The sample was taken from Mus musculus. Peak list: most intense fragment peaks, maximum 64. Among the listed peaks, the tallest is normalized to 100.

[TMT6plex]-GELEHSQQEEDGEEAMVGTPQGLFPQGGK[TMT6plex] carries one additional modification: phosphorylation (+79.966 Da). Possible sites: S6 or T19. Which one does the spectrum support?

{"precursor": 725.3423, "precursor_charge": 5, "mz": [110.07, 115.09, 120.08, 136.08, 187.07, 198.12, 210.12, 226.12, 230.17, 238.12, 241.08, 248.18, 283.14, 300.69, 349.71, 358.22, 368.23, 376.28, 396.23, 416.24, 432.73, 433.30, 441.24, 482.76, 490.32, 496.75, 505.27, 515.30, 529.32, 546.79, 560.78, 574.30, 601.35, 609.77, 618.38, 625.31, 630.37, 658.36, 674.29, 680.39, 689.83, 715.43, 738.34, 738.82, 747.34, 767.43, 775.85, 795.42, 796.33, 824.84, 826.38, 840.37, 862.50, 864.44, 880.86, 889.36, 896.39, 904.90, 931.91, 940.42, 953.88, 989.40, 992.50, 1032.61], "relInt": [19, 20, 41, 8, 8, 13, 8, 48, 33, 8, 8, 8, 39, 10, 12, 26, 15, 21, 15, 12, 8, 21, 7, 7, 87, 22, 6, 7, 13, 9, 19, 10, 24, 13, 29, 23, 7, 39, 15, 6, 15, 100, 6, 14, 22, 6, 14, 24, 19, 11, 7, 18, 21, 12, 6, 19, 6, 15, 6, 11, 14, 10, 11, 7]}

The modification is on S6: [TMT6plex]-GELEHS[Phospho]QQEEDGEEAMVGTPQGLFPQGGK[TMT6plex]. There is a fit between b9^2 at 674.29, b11^2 at 796.33 and b13^2 at 889.36 and S6, and none between b9^2 at 674.29, b11^2 at 796.33 and b13^2 at 889.36 and T19.

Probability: 99%
Labelled peaks: 376.28 -> y1, 433.30 -> y2, 490.32 -> y3, 618.38 -> y4, 715.43 -> y5, 358.22 -> y5^2, 862.50 -> y6, 1032.61 -> y8, 416.24 -> b2, 529.32 -> b3, 658.36 -> b4, 795.42 -> b5, 609.77 -> b8^2, 674.29 -> b9^2, 738.82 -> b10^2, 796.33 -> b11^2, 824.84 -> b12^2, 889.36 -> b13^2, 953.88 -> b14^2, 989.40 -> b15^2, 601.35 -> y4-NH3, 349.71 -> y5-NH3^2, 864.44 -> b6-H3PO4, 432.73 -> b6-H3PO4^2, 992.50 -> b7-H3PO4, 496.75 -> b7-H3PO4^2, 560.78 -> b8-H3PO4^2, 625.31 -> b9-H3PO4^2, 689.83 -> b10-H3PO4^2, 747.34 -> b11-H3PO4^2, 775.85 -> b12-H3PO4^2, 840.37 -> b13-H3PO4^2, 880.86 -> b13-NH3^2, 904.90 -> b14-H3PO4^2, 940.42 -> b15-H3PO4^2, 630.37 -> a4, 767.43 -> a5, 187.07 -> internal-GE, 198.12 -> internal-PQ-CO, 226.12 -> internal-PQ, 283.14 -> internal-PQG, 396.23 -> internal-PQGL, 110.07 -> imm(H), 120.08 -> imm(F), 230.17 -> tag ion